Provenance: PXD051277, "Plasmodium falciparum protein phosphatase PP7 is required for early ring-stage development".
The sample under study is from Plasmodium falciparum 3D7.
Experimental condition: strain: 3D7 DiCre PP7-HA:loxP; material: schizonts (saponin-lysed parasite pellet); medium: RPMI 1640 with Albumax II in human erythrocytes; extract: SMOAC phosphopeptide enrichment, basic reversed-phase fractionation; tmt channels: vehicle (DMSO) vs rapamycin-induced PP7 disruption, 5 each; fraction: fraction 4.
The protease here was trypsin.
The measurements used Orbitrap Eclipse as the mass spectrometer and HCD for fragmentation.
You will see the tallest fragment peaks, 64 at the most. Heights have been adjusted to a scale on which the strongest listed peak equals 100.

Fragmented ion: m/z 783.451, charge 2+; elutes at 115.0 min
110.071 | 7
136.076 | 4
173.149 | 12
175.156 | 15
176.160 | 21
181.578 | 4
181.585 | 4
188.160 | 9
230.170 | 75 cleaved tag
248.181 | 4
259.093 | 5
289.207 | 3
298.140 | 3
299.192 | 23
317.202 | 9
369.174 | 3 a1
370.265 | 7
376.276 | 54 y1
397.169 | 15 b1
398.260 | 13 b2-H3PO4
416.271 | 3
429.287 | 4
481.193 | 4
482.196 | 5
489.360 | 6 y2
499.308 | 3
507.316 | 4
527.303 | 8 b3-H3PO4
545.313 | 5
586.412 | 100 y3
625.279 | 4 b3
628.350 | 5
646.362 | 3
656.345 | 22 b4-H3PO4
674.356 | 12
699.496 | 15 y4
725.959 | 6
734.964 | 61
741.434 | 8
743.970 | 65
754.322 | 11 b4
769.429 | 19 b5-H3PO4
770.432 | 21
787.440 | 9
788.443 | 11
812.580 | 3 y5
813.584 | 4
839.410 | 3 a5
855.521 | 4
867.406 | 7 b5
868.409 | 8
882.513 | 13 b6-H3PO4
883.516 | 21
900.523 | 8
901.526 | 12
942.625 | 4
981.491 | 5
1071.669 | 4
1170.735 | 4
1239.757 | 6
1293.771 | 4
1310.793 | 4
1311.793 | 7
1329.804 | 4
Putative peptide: [+229.1629]-S[+79.9663]VEEIIPIK[+229.1629] (0.99)
Calculated monoisotopic mass: 1564.8883 Da | Organism: Plasmodium falciparum | Precursor neutral mass: 1564.887 Da | Order not shown by the fragments: V2-E3